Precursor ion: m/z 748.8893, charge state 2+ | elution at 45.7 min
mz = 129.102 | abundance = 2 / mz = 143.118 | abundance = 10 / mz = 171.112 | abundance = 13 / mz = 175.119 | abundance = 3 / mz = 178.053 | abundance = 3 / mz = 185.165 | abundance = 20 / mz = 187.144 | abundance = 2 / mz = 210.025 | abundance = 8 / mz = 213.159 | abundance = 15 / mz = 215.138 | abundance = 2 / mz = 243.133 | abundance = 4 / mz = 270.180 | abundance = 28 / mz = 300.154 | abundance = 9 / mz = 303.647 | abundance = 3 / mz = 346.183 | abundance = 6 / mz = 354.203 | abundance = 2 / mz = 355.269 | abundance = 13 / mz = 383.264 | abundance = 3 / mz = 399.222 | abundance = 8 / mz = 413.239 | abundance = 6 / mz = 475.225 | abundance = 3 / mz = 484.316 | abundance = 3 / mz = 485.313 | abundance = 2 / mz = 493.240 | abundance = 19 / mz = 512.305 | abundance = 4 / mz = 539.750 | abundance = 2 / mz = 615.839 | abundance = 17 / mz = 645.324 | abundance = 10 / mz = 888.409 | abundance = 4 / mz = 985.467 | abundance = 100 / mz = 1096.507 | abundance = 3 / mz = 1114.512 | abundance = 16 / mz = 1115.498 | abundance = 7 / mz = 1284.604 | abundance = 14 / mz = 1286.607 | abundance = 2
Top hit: LVGLEPGGEGIEGNR
Assignment confidence: very strong, 99%
Modifications: none | Chemical formula: C63H105N19O23 | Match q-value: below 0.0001 | Organism: Amycolatopsis mediterranei | Precursor neutral mass: 1495.764 Da | Residues the ladder does not order: L1-V2, G7-E9, G10-I11, G13-N14
Peak annotations: 175.119 y1; 346.183 y3; 475.225 y4; 645.324 y6; 888.409 y9; 985.467 y10; 493.240 y10²⁺; 1114.512 y11; 1284.604 y13; 213.159 b2; 270.180 b3; 383.264 b4; 512.305 b5; 1096.507 y11-H2O; 185.165 a2; 355.269 a4; 484.316 a5; 143.118 internal-GL-CO; 171.112 internal-GL; 215.138 internal-LE-CO; 243.133 internal-LE; 300.154 internal-GLE; 399.222 internal-VGLE

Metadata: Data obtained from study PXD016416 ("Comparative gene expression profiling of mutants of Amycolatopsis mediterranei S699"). The origin of the sample is Amycolatopsis mediterranei S699. Cells lysed in SDS/DTT buffer with heat-freeze cycles and bead beating, acetone/TCA precipitation, trypsin digestion (in-solution or in-gel), nanoLC C18 reversed-phase with data-dependent MS/MS on an Orbitrap. Sample conditions: material: cells. Proteins were cut into peptides with trypsin. The peptides were measured on Q Exactive.